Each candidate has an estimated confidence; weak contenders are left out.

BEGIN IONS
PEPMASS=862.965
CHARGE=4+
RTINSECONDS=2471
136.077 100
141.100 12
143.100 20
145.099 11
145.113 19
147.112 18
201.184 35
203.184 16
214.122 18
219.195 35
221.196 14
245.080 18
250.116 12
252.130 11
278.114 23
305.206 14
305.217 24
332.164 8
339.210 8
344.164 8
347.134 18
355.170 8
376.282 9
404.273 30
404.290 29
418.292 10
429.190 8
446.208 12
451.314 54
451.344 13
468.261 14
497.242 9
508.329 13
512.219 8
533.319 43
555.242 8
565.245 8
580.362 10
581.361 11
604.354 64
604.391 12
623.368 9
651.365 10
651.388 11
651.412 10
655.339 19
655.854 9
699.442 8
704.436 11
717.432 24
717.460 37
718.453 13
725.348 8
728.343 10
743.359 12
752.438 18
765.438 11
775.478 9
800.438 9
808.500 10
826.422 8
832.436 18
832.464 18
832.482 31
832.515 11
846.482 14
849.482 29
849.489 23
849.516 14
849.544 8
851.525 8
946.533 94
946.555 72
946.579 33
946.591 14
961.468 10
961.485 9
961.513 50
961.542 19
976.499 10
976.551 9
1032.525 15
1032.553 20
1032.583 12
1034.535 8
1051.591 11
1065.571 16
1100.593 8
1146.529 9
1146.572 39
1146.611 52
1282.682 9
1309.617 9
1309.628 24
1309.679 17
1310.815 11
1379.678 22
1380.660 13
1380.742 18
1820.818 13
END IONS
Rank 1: (+304.21)-VEAIDEANYAYNYSVVGGVALPPTAEK(+304.21) (99%)
Mods: an iTRAQ 8-plex tag on the N-terminus and an iTRAQ 8-plex tag on K27; Formula: C142[13C]14H242N36[15N]2O49; Matched intensity: 34%; Cleavages seen: 17 of 26; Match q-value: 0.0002; Measured neutral mass: 3447.831 Da; Order taken from the database: Y11-Y13, S14-L21
Peak labels: {"immonium Y": 136.077, "a1": 376.282, "b1": 404.273, "y1": 451.314, "b2": 533.319, "y2": 580.362, "b3": 604.354, "y3": 651.388, "b4-H2O": 699.442, "b4": 717.432, "y4": 752.438, "b5": 832.464, "y5": 849.489, "y6": 946.555, "b6": 961.513, "b7": 1032.553, "b8": 1146.611, "b9": 1309.679, "b10": 1380.660, "b13": 1820.818}

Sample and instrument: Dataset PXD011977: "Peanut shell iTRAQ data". The biological material was derived from Arachis hypogaea. Experimental condition: run type: fraction series; material: shell; extract: high-pH reversed-phase peptide fraction; itraq channels: mixed treatment conditions. The proteins underwent trypsin digestion. The data come from TripleTOF 5600.